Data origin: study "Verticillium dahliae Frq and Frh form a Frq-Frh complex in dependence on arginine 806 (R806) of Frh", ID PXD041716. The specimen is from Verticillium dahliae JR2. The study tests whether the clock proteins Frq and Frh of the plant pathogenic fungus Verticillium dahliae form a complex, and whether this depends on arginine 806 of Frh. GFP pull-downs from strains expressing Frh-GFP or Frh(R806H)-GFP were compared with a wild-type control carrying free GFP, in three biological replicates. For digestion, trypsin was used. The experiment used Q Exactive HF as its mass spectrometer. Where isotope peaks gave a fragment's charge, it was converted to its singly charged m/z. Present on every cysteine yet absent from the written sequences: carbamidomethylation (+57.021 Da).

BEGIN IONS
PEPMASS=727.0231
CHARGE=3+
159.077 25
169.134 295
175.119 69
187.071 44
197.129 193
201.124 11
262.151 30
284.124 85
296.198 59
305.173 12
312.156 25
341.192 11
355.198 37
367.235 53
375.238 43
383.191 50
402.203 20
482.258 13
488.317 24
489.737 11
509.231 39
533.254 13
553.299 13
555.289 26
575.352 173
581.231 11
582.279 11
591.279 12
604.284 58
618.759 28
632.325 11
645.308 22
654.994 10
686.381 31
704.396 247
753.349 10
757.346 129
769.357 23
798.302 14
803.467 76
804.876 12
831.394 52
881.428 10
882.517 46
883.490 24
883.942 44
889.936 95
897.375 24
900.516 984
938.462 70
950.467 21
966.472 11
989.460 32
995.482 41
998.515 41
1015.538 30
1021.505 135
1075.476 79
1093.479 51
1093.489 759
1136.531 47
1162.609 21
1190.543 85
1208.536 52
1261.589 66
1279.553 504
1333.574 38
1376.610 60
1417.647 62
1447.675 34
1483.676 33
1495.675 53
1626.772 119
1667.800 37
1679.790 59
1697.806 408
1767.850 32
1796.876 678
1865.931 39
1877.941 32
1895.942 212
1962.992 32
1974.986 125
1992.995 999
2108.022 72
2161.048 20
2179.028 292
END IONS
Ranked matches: {"ADPVVALPSEFDPVESLLSR plus a calcium ion in place of two protons (+37.947 Da), site not determined": "fairly high, 90%"}
Neutral mass: 2178.047 Da
Labelled peaks: 159.077 -> a2; 169.134 -> internal-PV-28; 175.119 -> y1; 187.071 -> b2; 197.129 -> internal-PV; 201.124 -> internal-SL; 262.151 -> y2; 284.124 -> b3; 296.198 -> internal-PVV; 312.156 -> internal-DPV; 355.198 -> a4; 367.235 -> internal-PVVA; 375.238 -> y3; 383.191 -> b4; 482.258 -> b5; 488.317 -> y4; 553.299 -> b6; 575.352 -> y5; 686.381 -> y6-18; 704.396 -> y6; 757.346 -> y13^2; 803.467 -> y7; 804.876 -> y14-18^2; 883.490 -> y8-17; 889.936 -> y16-18^2; 900.516 -> y8; 998.515 -> y9-17; 1015.538 -> y9; 1162.609 -> y10; 1279.553 -> b12; 1376.610 -> b13; 1495.675 -> y13-18; 1626.772 -> y14; 1679.790 -> y15-18; 1697.806 -> y15; 1796.876 -> y16; 1877.941 -> y17-18; 1895.942 -> y17; 1974.986 -> y18-18; 1992.995 -> y18; 2108.022 -> y19